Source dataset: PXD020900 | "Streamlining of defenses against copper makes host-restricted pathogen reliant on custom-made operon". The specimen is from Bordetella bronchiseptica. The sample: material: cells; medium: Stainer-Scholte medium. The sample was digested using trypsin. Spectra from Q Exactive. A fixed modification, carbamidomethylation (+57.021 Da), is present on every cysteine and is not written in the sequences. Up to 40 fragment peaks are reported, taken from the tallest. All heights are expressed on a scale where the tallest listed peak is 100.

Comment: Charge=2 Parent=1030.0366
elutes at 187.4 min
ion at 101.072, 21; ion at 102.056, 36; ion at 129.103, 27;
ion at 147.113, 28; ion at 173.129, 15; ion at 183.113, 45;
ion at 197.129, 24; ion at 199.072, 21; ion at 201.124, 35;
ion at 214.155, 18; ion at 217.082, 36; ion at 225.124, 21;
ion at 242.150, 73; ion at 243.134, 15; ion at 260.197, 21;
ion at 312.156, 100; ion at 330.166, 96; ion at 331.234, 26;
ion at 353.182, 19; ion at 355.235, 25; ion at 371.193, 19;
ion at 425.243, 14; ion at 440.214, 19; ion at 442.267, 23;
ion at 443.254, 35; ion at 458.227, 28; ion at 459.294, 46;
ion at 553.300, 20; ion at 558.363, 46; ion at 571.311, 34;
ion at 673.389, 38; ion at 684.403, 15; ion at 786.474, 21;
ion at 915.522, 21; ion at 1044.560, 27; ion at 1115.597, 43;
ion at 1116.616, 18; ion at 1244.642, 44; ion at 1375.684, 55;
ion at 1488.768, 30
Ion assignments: [(312.16, "b3-H2O"), (330.17, "b3"), (242.15, "int. LQ"), (1375.68, "y12"), (459.29, "y4"), (558.36, "y5"), (183.11, "b2-H2O"), (1244.64, "y11"), (1115.60, "y10"), (673.39, "y6"), (102.06, "E immonium"), (217.08, "int. SE"), (443.25, "b4"), (201.12, "b2"), (571.31, "b5"), (1488.77, "y13"), (458.23, "int. SELQ"), (147.11, "y1"), (129.10, "y1-H2O"), (1044.56, "y9"), (331.23, "y3"), (355.24, "int. LQL"), (442.27, "y4-NH3"), (199.07, "int. SE-H2O"), (225.12, "int. EL-H2O"), (786.47, "y7"), (101.07, "Q immonium"), (260.20, "y2"), (915.52, "y8"), (553.30, "b5-H2O"), (371.19, "int. ELQ"), (353.18, "int. ELQ-H2O"), (214.16, "int. LQ-CO"), (243.13, "int. EL"), (173.13, "a2"), (425.24, "b4-H2O")]
Match: LSELQLMEAEEIDVQALK
Chance of being right: 99%
Molecular formula: C89H151N21O32S | Monoisotopic mass: 2058.0555 Da | Cleavages seen: 16 of 17 | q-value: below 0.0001 | From protein: Large ribosomal subunit protein uL15 (rplO, Q7WRA4) | Residues: 82-99 | Organism: Bordetella bronchiseptica | Precursor neutral mass: 2058.059 Da | Residues whose order the peaks leave open: L1-S2